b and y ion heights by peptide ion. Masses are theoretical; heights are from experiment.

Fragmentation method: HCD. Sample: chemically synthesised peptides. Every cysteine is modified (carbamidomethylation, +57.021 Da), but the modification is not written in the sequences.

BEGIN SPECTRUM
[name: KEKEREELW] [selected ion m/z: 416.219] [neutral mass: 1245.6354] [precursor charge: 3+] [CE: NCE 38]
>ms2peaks
(205.097,100) y1
(258.145,15) b2
(318.181,9) y2
(336.195,3) b5(2+)
(386.240,2) b3
(400.717,17) b6(2+)
(447.224,6) y3
(465.238,70) b7(2+)
(521.780,17) b8(2+)
(732.367,7) y5
(800.426,12) b6
(929.469,33) b7
(989.505,10) y7
END SPECTRUM

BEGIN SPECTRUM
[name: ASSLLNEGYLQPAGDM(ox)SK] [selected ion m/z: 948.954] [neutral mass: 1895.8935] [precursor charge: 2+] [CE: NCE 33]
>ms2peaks
(147.113,6) y1
(159.076,2) b2
(234.145,2) y2
(246.108,8) b3
(359.193,14) b4
(381.180,10) y3
(472.277,4) b5
(496.207,4) y4
(553.229,17) y5
(624.266,9) y6
(715.362,5) b7
(721.319,100) y7
(772.384,2) b8
(849.377,6) y8
(935.447,4) b9
(962.461,14) y9
(1125.525,5) y10
(1182.546,18) y11
(1311.589,5) y12
(1425.631,10) y13
END SPECTRUM

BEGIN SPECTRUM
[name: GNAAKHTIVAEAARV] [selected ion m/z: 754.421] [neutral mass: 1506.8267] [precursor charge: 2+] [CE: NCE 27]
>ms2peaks
(243.109,34) b3
(314.146,32) b4
(416.262,16) y4
(533.804,12) y10(2+)
(597.851,29) y11(2+)
(616.341,16) y6
(668.888,15) y13(2+)
(680.347,10) b7
(695.881,19) b14(2+)
(715.410,23) y7
(793.432,11) b8
(828.494,26) y8
(892.500,10) b9
(929.541,54) y9
(1066.600,100) y10
(1194.695,19) y11
END SPECTRUM

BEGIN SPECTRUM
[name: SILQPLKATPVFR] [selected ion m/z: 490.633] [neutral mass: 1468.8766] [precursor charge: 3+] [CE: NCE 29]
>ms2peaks
(175.119,3) y1
(201.123,41) b2
(259.658,12) y4(2+)
(310.182,1) y5(2+)
(314.207,7) b3
(322.187,3) y2
(390.753,1) b7(2+)
(409.748,10) y7(2+)
(421.256,2) y3
(426.271,1) b8(2+)
(442.266,2) b4
(466.290,3) y8(2+)
(476.795,1) b9(2+)
(514.816,100) y9(2+)
(518.309,31) y4
(539.319,1) b5
(578.846,5) y10(2+)
(619.356,6) y5
(635.388,64) y11(2+)
(652.403,1) b6
(690.393,11) y6
(691.930,2) y12(2+)
(780.498,1) b7
(818.488,6) y7
(851.535,2) b8
(931.572,1) y8
(952.583,1) b9
(1028.625,14) y9
END SPECTRUM

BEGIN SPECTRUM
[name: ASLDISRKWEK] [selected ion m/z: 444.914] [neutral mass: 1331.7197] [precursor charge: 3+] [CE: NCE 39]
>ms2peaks
(147.113,64) y1
(159.076,42) b2
(276.155,24) y2
(417.235,12) y6(2+)
(436.253,8) b8(2+)
(462.235,23) y3
(473.777,55) y7(2+)
(531.291,67) y8(2+)
(587.833,35) y9(2+)
(590.330,13) y4
(631.349,27) y10(2+)
(746.431,13) y5
(833.463,86) y6
(871.500,11) b8
(946.547,46) y7
(1061.574,100) y8
END SPECTRUM

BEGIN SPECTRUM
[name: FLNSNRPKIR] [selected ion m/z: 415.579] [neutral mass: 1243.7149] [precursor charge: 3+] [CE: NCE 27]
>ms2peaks
(175.119,4) y1
(261.160,4) b2
(288.203,1) y2
(335.230,1) y5(2+)
(375.203,1) b3
(392.251,1) y6(2+)
(435.767,8) y7(2+)
(492.789,100) y8(2+)
(513.351,2) y4
(549.331,35) y9(2+)
END SPECTRUM

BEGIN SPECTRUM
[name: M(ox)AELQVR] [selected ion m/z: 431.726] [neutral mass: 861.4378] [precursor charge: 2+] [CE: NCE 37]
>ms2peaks
(175.119,58) y1
(219.080,23) b2
(258.169,1) y4(2+)
(274.187,33) y2
(348.122,13) b3
(402.246,44) y3
(461.206,1) b4
(515.330,100) y4
(644.373,72) y5
(715.410,44) y6
END SPECTRUM

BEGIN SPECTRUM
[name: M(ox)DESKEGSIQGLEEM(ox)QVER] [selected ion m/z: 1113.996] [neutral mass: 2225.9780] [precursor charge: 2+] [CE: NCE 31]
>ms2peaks
(175.119,46) y1
(263.070,63) b2
(392.112,62) b3
(479.144,30) b4
(678.324,24) y5
(736.282,31) b6
(918.444,31) y16(2+)
(936.409,38) y7
(982.965,24) y17(2+)
(1106.515,100) y9
(1234.573,52) y10
(1491.711,50) y13
END SPECTRUM

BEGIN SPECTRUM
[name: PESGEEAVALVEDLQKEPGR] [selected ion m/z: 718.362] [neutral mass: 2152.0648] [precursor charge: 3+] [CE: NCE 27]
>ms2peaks
(227.103,45) b2
(314.135,11) b3
(329.193,35) y3
(458.236,7) y4
(471.754,9) y8(2+)
(536.275,8) y9(2+)
(586.331,11) y5
(677.870,13) y12(2+)
(727.404,10) y13(2+)
(762.923,9) y14(2+)
(827.444,16) y15(2+)
(920.476,11) y17(2+)
(963.992,100) y18(2+)
(1028.513,32) y19(2+)
(1071.543,13) y9
END SPECTRUM

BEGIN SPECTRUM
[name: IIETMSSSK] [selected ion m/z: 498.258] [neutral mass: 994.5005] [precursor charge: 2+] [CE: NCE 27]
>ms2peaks
(147.113,3) y1
(227.175,21) b2
(234.145,2) y2
(321.177,2) y3
(356.218,2) b3
(408.209,5) y4
(441.715,4) y8(2+)
(539.249,4) y5
(640.297,18) y6
(675.338,1) b6
(769.340,100) y7
(882.424,21) y8
END SPECTRUM